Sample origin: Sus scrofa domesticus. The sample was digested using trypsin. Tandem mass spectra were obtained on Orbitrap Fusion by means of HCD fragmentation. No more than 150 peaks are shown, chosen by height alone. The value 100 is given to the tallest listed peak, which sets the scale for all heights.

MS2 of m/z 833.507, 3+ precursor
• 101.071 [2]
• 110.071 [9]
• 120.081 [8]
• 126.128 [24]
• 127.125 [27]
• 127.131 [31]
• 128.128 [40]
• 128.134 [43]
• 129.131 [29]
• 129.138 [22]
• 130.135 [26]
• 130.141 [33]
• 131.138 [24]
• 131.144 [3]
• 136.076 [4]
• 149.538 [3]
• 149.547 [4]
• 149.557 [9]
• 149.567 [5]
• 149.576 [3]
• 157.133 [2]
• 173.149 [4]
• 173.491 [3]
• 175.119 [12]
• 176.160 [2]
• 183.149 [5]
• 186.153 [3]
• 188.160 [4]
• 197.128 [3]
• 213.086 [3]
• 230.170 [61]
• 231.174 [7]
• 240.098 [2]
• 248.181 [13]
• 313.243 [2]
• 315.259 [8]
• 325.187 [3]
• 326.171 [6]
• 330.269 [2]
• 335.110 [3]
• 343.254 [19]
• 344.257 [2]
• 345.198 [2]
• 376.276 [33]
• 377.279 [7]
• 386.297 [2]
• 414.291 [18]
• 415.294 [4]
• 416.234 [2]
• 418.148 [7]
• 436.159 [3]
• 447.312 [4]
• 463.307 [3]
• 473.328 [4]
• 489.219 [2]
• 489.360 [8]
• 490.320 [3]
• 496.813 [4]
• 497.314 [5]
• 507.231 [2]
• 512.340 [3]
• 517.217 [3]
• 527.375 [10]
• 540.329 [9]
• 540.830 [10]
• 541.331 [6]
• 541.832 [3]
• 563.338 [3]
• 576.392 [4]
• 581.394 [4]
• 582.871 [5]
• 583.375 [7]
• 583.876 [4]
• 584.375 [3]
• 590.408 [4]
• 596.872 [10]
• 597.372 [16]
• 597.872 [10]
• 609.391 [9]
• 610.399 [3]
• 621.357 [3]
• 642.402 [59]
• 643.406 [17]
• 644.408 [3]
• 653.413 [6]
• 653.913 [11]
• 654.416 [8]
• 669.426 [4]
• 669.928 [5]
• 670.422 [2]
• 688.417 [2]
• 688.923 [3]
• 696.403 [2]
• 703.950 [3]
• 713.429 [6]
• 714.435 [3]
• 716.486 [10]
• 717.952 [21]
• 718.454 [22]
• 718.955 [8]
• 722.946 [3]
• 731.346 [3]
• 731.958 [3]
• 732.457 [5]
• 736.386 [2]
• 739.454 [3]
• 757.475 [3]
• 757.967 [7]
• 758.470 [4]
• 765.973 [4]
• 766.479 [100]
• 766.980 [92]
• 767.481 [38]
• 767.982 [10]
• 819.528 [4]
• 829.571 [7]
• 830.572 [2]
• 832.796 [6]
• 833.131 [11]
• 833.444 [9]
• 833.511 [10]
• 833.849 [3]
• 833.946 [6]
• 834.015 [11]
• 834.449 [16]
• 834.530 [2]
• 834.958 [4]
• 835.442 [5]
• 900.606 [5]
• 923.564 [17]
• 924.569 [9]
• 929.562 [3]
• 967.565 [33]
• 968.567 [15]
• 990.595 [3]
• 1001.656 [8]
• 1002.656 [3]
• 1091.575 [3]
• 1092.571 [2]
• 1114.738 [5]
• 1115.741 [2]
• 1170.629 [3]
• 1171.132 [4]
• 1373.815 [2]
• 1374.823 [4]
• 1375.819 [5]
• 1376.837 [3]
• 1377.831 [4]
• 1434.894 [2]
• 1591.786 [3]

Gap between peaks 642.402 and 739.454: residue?
Observed difference: 97.052. Matching residue: proline (P). Residue mass: 97.053.

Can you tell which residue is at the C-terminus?
Arginine, R.

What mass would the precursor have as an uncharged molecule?
2497.499 Da, i.e. (m/z − 1.00728) × 3.

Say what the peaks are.
y1 175.119, y6 713.429, y8 923.564, y10^2+ 669.426, y11 1434.894, y11^2+ 717.952, y12^2+ 766.479, b1 343.254, b2 414.291, b3 527.375, b4 642.402, b5 739.454, b7 967.565, y6-NH3 696.403, y12-H2O^2+ 757.475, y12-NH3^2+ 757.967, a1 315.259, a2 386.297, precursor^3+ 833.511, int. DP 213.086, int. PLN 325.187, int. LDP 326.171, int. PGK(tmt) 512.340, int. PPGK(tmt) 609.391, int. PPGK(tmt)PI 819.528, whole tag 230.170, reporter ion 126.128, reporter ion 127.125, reporter ion 127.131, reporter ion 128.128, reporter ion 128.134, reporter ion 129.131, reporter ion 129.138, reporter ion 130.135, reporter ion 130.141, reporter ion 131.138, reporter ion 131.144, whole tag 13C 231.174, b1 13C 344.257, b2 13C 415.294, int. PPGK(tmt) 13C 610.399, b4 13C 643.406, b4 13C2 644.408, y10^2+ 13C 669.928, y6 13C 714.435, y11^2+ 13C 718.454, y11^2+ 13C2 718.955, y12-NH3^2+ 13C 758.470, y12^2+ 13C 766.980, y12^2+ 13C2 767.481, y12^2+ 13C3 767.982, precursor^3+ 13C 833.849, y8 13C 924.569, b7 13C 968.567

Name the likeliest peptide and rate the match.
(tmt)-LALDPIDPPGK(tmt)PIPLNITR
Confidence: 99%

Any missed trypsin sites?
No missed sites.

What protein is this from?
Titin (A0A480SN35), residues 16127 to 16145 (not unique: other genes encoding it, 19).

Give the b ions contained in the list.
b1, b2, b3, b4, b5 and b7.